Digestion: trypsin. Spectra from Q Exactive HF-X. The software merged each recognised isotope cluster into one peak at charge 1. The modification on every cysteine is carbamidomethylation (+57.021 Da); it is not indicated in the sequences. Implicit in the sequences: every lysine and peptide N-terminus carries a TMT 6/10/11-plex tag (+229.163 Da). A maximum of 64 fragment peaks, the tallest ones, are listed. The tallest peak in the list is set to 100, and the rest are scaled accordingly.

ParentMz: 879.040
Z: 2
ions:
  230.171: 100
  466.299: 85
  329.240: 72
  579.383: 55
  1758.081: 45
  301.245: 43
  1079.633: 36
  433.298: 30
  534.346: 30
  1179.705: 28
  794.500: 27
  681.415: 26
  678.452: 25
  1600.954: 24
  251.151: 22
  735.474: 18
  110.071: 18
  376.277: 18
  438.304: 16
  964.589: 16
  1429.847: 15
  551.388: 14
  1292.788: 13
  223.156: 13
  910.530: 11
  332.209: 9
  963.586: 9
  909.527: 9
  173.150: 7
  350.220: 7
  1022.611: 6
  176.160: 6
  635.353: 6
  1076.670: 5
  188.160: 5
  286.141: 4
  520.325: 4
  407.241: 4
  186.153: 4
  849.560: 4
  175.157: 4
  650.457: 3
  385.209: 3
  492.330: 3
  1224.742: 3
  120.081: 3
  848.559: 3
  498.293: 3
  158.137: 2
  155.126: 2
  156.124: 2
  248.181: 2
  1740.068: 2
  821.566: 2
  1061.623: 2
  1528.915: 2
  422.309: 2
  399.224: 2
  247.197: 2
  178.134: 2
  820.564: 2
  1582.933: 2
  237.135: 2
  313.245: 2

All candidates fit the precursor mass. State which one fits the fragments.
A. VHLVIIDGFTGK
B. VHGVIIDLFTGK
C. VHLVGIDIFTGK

Option C, VHLVGIDIFTGK. Matching b and y ions: 10 for A, 13 for B and 16 for C.

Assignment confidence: 99%
Peak labels:
376.28,y1
433.30,y2
534.35,y3
681.42,y4
794.50,y5
909.53,y6
1022.61,y7
1079.63,y8
329.24,b1
466.30,b2
579.38,b3
678.45,b4
735.47,b5
848.56,b6
963.59,b7
1076.67,b8
1061.62,y8-H2O
301.25,a1
438.30,a2
551.39,a3
650.46,a4
820.56,a6
223.16,internal-HL-CO
251.15,internal-HL
286.14,internal-GID
350.22,internal-HLV
385.21,internal-VGID
399.22,internal-GIDI
407.24,internal-HLVG
110.07,Imm-H
120.08,Imm-F
230.17,intact tag